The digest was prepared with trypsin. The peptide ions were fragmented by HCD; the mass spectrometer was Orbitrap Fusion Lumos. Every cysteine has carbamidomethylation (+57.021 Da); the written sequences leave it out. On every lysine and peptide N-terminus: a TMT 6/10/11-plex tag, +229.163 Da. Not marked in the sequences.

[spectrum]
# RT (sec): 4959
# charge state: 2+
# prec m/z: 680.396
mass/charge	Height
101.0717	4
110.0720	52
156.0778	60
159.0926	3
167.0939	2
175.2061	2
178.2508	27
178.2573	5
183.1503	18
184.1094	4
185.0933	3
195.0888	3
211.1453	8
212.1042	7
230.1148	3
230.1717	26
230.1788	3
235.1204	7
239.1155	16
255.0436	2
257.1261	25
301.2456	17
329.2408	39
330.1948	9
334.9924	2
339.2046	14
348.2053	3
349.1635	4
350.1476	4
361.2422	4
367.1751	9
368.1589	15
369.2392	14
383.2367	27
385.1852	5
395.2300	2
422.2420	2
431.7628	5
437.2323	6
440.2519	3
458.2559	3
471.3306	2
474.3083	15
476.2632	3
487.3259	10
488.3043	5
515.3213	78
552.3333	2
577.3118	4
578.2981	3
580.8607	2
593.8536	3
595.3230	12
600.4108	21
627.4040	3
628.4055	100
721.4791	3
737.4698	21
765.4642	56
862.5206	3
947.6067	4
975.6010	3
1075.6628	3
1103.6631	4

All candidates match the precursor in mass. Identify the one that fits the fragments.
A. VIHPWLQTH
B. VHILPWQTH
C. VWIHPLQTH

C = VWIHPLQTH. Counting the matched b and y ions gives 10 for A, 8 for B and 15 for C.

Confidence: very strong
Peak labels:
ion	m/z
y(1)	156.0778
y(2)	257.1261
y(3)	385.1852
y(5)	595.3230
b(1)	329.2408
b(2)	515.3213
b(3)	628.4055
b(4)	765.4642
b(4)^2	383.2367
b(5)	862.5206
b(5)^2	431.7628
b(6)	975.6010
b(6)^2	488.3043
b(7)	1103.6631
b(7)^2	552.3333
y(2)-18	239.1155
y(3)-18	367.1751
y(3)-17	368.1589
y(5)-18	577.3118
y(5)-17	578.2981
b(8)-18^2	593.8536
a(1)	301.2456
a(2)	487.3259
a(3)	600.4108
a(4)	737.4698
a(6)	947.6067
a(7)	1075.6628
int PL-28	183.1503
int PL	211.1453
int QT-18	212.1042
int QT	230.1148
int HP	235.1204
int PLQ	339.2046
int IHP	348.2053
int WIH	437.2323
int PLQT	440.2519
int HPLQ	476.2632
imm(Q)	101.0717
imm(H)	110.0720
imm(W)	159.0926
cleaved tag	230.1717